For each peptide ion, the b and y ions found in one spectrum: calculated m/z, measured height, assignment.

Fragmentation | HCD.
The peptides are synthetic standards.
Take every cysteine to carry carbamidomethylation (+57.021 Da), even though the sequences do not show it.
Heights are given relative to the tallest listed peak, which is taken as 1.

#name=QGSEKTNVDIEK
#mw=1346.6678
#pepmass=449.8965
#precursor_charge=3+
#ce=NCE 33
# mass/charge,Height,label
147.113,0.78,y1
186.087,0.03,b2
276.155,0.54,y2
302.171,0.03,y5++
389.239,0.55,y3
473.764,0.14,y8++
504.266,1.00,y4
538.285,0.03,y9++
581.801,0.07,y10++
603.335,0.38,y5
610.312,0.13,y11++
631.305,0.05,b6
717.378,0.28,y6
818.425,0.27,y7
946.520,0.06,y8
//

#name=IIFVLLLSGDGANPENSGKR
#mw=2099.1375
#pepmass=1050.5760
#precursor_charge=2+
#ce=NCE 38
# mass/charge,Height,label
175.119,0.39,y1
227.175,1.00,b2
360.235,0.79,y3
374.244,0.81,b3
473.312,0.69,b4
561.310,0.24,y5
586.396,0.46,b5
787.406,0.36,y7
901.449,0.21,y8
972.486,0.14,y9
1029.507,0.69,y10
1201.556,0.55,y12
1288.588,0.91,y13
1401.672,0.51,y14
1514.756,0.29,y15
//

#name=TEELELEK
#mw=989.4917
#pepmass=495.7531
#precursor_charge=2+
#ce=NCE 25
# mass/charge,Height,label
147.113,0.05,y1
231.098,0.57,b2
276.155,0.06,y2
316.187,0.01,y5++
360.140,0.11,b3
380.708,0.01,y6++
389.239,0.09,y3
445.229,0.02,y7++
473.224,0.02,b4
518.282,0.11,y4
602.267,0.01,b5
631.366,0.22,y5
715.351,0.01,b6
760.409,1.00,y6
844.393,0.01,b7
889.451,0.14,y7
//

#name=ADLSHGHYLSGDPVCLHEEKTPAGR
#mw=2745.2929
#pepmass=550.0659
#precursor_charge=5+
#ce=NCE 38
# mass/charge,Height,label
175.119,0.28,y1
187.071,0.14,b2
200.619,0.37,y4++
232.140,0.11,y2
300.155,0.04,b3
303.178,0.30,y3
359.667,0.12,b7++
387.187,0.03,b4
400.230,1.00,y4
441.199,0.13,b8++
497.741,0.07,b9++
498.589,0.08,y13+++
501.278,0.19,y5
512.762,0.22,y9++
524.246,0.08,b5
541.257,0.08,b10++
569.304,0.07,y10++
581.268,0.09,b6
627.281,0.28,b12++
629.373,0.10,y6
649.320,0.27,y11++
698.854,0.07,y12++
718.327,0.22,b7
747.380,0.30,y13++
758.416,0.10,y7
833.404,0.04,y15++
876.920,0.04,y16++
881.390,0.10,b8
887.458,0.17,y8
994.474,0.05,b9
1024.517,0.11,y9
1253.555,0.07,b12
//

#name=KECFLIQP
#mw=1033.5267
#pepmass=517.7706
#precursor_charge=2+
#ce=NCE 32
# mass/charge,Height,label
116.071,1.00,y1
244.129,0.08,y2
258.145,0.04,b2
339.668,0.03,b5++
357.213,0.03,y3
418.175,0.04,b3
565.244,0.12,b4
678.328,0.43,b5
791.412,0.28,b6
919.471,0.09,b7
//

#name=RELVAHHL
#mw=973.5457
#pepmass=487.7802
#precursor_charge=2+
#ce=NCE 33
# mass/charge,Height,label
269.161,0.38,y2
286.151,0.02,b2
353.703,0.05,b6++
399.235,0.02,b3
406.220,0.02,y3
422.233,0.10,b7++
498.303,0.05,b4
569.341,0.20,b5
706.399,1.00,b6
//

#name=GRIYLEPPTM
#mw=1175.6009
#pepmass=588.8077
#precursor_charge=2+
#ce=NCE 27
# mass/charge,Height,label
150.058,0.06,y1
214.130,0.01,b2
251.106,0.02,y2
348.159,0.09,y3
366.706,0.02,b6++
415.232,0.09,b7++
445.212,0.57,y4
463.758,0.06,b8++
490.277,0.02,b4
514.282,0.05,b9++
574.254,0.01,y5
603.361,0.08,b5
732.404,1.00,b6
829.457,0.11,b7
1027.557,0.08,b9
//

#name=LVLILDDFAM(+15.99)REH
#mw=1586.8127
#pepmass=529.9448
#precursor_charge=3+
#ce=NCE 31
# mass/charge,Height,label
156.077,0.34,y1
213.160,0.96,b2
285.119,0.03,y2
294.632,0.01,y4++
326.244,0.23,b3
330.150,0.02,y5++
403.684,0.09,y6++
439.328,0.04,b4
441.220,0.09,y3
461.198,0.16,y7++
518.711,0.28,y8++
575.253,0.99,y9++
588.256,0.11,y4
631.795,0.52,y10++
659.293,0.18,y5
688.337,1.00,y11++
737.872,0.12,y12++
806.361,0.13,y6
921.388,0.12,y7
1036.415,0.25,y8
1149.499,0.24,y9
1262.583,0.01,y10
//

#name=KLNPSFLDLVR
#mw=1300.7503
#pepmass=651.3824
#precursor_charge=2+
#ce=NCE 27
# mass/charge,Height,label
175.119,0.16,y1
242.186,0.20,b2
274.187,0.03,y2
356.229,0.39,b3
381.729,0.01,y6++
387.271,0.35,y3
425.245,0.01,y7++
453.282,0.02,b4
458.250,0.01,b8++
473.771,0.22,y8++
502.298,0.07,y4
514.792,0.01,b9++
530.793,0.21,y9++
564.327,0.01,b10++
587.335,0.01,y10++
615.382,0.12,y5
687.382,0.02,b6
762.451,0.09,y6
800.466,0.01,b7
849.483,0.10,y7
915.493,0.13,b8
946.536,1.00,y8
1028.578,0.02,b9
1060.579,0.60,y9
1127.646,0.03,b10
1173.663,0.29,y10
//

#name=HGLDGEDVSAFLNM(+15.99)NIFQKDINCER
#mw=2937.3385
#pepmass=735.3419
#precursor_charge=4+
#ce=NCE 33
# mass/charge,Height,label
175.119,0.25,y1
423.199,0.19,b4
467.724,0.15,y7++
578.235,0.18,y4
605.288,0.15,y9++
609.263,0.26,b6
724.290,1.00,b7
792.369,0.16,y12++
806.346,0.23,y6
823.358,0.19,b8
849.390,0.63,y13++
905.932,0.44,y14++
934.434,0.22,y24+++
934.441,0.22,y7
979.467,0.28,y15++
981.427,0.30,b10
1058.501,0.23,y17++
1209.568,0.27,y9
//

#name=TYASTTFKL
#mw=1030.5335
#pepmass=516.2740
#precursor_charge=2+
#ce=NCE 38
# mass/charge,Height,label
132.102,0.14,y1
260.197,1.00,y2
265.118,0.82,b2
336.155,0.11,b3
407.265,0.33,y3
508.313,0.18,y4
609.361,0.12,y5
696.393,0.27,y6
767.430,0.54,y7
930.493,0.05,y8
//

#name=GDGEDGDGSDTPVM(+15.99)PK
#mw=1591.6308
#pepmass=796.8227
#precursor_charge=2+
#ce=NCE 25
# mass/charge,Height,label
147.113,0.05,y1
173.056,0.09,b2
230.077,0.10,b3
244.166,0.67,y2
359.120,0.20,b4
391.201,0.28,y3
474.147,0.33,b5
531.168,0.08,b6
587.322,1.00,y5
646.195,0.18,b7
682.288,0.05,y13++
688.370,0.31,y6
703.217,0.06,b8
710.798,0.21,y14++
803.397,0.28,y7
890.429,0.27,y8
905.276,0.09,b10
947.450,0.58,y9
1006.323,0.21,b11
1062.477,0.22,y10
1119.499,0.51,y11
1202.444,0.09,b13
1234.526,0.43,y12
1349.480,0.16,b14
//